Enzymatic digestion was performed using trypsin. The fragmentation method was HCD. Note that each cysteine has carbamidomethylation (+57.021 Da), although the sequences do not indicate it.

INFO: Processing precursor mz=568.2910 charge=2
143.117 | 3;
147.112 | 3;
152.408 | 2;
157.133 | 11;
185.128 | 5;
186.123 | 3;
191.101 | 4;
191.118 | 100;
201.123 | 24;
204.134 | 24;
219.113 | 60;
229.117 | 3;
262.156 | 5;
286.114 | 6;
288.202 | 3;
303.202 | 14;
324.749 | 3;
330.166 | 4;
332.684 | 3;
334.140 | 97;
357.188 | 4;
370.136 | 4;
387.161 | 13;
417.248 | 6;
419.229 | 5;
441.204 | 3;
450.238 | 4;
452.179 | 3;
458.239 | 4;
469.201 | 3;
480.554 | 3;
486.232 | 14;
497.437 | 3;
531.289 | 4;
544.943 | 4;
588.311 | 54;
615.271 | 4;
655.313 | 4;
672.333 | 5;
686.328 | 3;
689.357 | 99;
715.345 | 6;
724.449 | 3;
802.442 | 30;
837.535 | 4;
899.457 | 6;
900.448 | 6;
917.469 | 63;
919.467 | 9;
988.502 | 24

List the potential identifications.
1. FADLTGNNVGK (prob. 99%)

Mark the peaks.
y1 = 147.112, y2-H2O = 186.123, a2 = 191.118, int(DL-CO) = 201.123, y2 = 204.134, b2 = 219.113, int(DL) = 229.117, int(GNN) = 286.114, y3 = 303.202, int(DLT) = 330.166, b3 = 334.140, int(TGNN) = 387.161, y4 = 417.248, y9-H2O²⁺ = 450.238, y5 = 531.289, y6 = 588.311, y7-NH3 = 672.333, y7 = 689.357, y8 = 802.442, y9-H2O = 899.457, y9-NH3 = 900.448, y9 = 917.469, y10 = 988.502